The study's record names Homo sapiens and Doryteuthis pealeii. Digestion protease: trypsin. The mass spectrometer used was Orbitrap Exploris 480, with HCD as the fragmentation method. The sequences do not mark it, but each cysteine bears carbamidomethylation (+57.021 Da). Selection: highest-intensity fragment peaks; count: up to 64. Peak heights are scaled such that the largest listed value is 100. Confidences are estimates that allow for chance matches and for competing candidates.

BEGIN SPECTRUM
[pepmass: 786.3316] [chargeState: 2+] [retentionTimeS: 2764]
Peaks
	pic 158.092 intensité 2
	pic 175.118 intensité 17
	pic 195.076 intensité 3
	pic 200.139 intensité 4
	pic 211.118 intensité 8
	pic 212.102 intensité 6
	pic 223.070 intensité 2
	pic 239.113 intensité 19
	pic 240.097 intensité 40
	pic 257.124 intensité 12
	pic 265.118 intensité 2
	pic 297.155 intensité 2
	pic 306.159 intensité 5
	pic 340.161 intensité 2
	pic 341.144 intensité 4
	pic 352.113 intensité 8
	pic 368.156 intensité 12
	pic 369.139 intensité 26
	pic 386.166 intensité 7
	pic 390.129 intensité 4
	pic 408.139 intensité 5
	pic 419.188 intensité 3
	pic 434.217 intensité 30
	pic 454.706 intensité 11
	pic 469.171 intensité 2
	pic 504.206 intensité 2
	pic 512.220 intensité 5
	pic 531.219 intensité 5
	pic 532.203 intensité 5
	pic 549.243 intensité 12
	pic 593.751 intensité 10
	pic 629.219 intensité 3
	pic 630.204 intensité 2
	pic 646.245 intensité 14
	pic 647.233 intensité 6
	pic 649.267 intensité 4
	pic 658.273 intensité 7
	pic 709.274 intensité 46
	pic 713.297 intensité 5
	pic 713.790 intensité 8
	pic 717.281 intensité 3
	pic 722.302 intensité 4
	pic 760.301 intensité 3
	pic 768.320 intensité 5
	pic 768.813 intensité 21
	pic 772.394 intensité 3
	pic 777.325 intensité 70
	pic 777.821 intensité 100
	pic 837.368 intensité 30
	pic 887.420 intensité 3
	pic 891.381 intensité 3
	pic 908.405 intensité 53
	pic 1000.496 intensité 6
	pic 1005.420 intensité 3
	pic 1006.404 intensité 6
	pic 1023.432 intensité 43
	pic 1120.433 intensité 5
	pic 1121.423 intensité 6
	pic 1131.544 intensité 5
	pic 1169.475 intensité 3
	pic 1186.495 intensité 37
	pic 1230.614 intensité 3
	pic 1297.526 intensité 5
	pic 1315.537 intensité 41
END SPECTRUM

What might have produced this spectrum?
* QQEYDAKCDQMR [almost certain]

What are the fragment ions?
y1-NH3: 158.092
y1: 175.118
internal AK: 200.139
b2-H2O: 239.113
b2-NH3: 240.097
b2: 257.124
y2: 306.159
b3-H2O: 368.156
b3-NH3: 369.139
b3: 386.166
internal EYD-H2O: 390.129
internal EYD: 408.139
y6++: 419.188
y3: 434.217
y7++: 454.706
b4-H2O: 531.219
b4-NH3: 532.203
y4: 549.243
y9++: 593.751
b5-H2O: 646.245
b5-NH3: 647.233
y10-H2O++: 649.267
y10++: 658.273
y5: 709.274
y11-H2O++: 713.297
y11-NH3++: 713.790
b6-H2O: 717.281
y11++: 722.302
prec-H2O++: 777.325
prec-NH3++: 777.821
y6: 837.368
y7-NH3: 891.381
y7: 908.405
b9-H2O: 1120.433
b9-NH3: 1121.423
y9-NH3: 1169.475
y9: 1186.495
y10-H2O: 1297.526
y10: 1315.537

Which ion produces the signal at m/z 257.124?
The ion observed at m/z 257.124 is b2. It represents the first 2 residues (QQ), charge 1+.

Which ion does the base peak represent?
m/z: 777.821 | Ion: prec-NH3++ | Description: the whole peptide after loss of ammonia

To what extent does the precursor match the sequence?
The theoretical m/z is 786.3325, which gives an error of -1.1 ppm.